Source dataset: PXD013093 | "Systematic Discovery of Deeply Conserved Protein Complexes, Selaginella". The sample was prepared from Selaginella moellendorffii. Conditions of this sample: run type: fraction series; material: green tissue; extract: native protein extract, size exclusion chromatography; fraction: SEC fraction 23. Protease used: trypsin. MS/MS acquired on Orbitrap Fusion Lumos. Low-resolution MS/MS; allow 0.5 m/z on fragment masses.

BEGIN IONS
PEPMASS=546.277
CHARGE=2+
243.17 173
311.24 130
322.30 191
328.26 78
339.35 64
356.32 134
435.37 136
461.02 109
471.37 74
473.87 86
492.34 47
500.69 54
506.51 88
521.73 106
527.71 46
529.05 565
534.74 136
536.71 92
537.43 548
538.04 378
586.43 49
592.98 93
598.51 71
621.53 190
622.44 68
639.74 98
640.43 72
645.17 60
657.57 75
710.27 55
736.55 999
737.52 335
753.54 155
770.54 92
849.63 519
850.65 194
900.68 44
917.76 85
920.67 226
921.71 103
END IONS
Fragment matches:
322.30	y2
435.37	y3
506.51	y4
621.53	y5
311.24	y5++
736.55	y6
849.63	y7
920.67	y8
461.02	y8++
243.17	b3
356.32	b4
471.37	b5
586.43	b6
657.57	b7
770.54	b8
339.35	b4-NH3
640.43	b7-NH3
753.54	b8-NH3
900.68	b9-NH3
328.26	a4
537.43	p-H2O++
622.44	y5 isotope
737.52	y6 isotope
850.65	y7 isotope
921.71	y8 isotope
ID: GNALDDALFR (confident, 99%)
Mods: none | Monoisotopic mass: 1090.5407 Da | Bonds covered: 7 of 9 | Source protein: Uncharacterized protein (SELMODRAFT_106195, D8S1K9) | Protein's organism: Selaginella moellendorffii | Precursor neutral mass: 1090.539 Da | Residues the ladder does not order: G1-N2, F9-R10